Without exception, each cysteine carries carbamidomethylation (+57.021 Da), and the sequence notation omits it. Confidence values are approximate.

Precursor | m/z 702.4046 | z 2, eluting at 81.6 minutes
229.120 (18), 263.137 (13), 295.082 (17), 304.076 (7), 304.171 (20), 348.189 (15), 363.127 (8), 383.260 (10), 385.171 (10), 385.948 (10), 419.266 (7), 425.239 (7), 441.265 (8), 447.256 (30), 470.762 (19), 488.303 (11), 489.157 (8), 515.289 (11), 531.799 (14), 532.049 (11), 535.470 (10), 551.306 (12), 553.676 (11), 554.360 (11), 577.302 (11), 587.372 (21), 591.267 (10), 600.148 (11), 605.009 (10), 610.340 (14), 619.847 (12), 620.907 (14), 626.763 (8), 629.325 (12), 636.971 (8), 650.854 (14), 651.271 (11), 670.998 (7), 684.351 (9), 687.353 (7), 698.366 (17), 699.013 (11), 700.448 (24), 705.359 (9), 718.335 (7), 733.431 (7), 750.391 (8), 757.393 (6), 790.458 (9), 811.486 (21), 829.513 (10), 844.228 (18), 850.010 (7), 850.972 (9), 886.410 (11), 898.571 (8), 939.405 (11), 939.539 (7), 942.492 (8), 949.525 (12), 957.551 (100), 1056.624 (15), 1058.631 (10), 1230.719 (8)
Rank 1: LAYVEQLVVELK (99%)
Modified residues: none | Formula: C66H110N14O19 | Theoretical neutral mass: 1402.8072 Da | Backbone bonds with an ion: 6 of 11 | Taxon: Bos taurus | Residues whose order the peaks leave open: L1-A2, E5-Q6, V9-K12
Annotated peaks:
348.19	b3
441.27	internal-LVVE
447.26	b4
470.76	y8-NH3 2+
488.30	y4
587.37	y5
610.34	y10 2+
700.45	y6
811.49	y7-NH3
939.54	y8-H2O
957.55	y8
1056.62	y9

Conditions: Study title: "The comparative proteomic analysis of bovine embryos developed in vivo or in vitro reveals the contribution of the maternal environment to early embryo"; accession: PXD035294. The sample analysed here came from Bos taurus. The protease used was trypsin. Measurements were performed with timsTOF as the instrument.